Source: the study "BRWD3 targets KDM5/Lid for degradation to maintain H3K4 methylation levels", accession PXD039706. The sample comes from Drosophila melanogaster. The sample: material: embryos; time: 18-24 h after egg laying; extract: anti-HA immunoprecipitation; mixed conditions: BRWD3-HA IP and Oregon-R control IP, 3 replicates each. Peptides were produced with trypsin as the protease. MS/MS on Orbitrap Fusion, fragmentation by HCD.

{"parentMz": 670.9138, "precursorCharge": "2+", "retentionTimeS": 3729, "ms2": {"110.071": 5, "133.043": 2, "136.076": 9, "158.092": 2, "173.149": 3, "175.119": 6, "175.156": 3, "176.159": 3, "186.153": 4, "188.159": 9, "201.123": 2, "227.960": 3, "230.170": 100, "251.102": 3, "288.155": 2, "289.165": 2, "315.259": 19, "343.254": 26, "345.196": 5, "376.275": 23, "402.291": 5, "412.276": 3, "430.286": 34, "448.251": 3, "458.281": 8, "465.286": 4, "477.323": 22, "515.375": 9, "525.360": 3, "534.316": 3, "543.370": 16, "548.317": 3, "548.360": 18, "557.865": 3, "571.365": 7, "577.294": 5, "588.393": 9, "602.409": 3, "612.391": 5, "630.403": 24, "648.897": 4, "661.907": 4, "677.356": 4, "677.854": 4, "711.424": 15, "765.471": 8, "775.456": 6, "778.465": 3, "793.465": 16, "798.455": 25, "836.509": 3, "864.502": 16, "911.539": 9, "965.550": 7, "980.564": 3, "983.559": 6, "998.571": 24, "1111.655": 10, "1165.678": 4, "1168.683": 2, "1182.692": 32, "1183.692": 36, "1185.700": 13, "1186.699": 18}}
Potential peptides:
1) (tmt)-LSLSYATK(tmt) (high, 99%)
Calculated monoisotopic mass: 1339.8117 Da
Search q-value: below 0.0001
Observed mass: 1339.813 Da
Order not fixed by the main ion series: none
Interpreted peaks: 136.076 imm. Y, 201.123 int SL, 230.170 intact tag, 251.102 int SY, 288.155 int SLS, 315.259 a1, 343.254 b1, 376.275 y1, 402.291 a2, 412.276 b2-H2O, 430.286 b2, 477.323 y2, 515.375 a3, 525.360 b3-H2O, 543.370 b3, 548.360 y3, 602.409 a4, 612.391 b4-H2O, 630.403 b4, 661.907 prec-H2O^2, 711.424 y4, 765.471 a5, 775.456 b5-H2O, 793.465 b5, 798.455 y5, 836.509 a6, 864.502 b6, 911.539 y6, 965.550 b7, 980.564 y7-H2O, 998.571 y7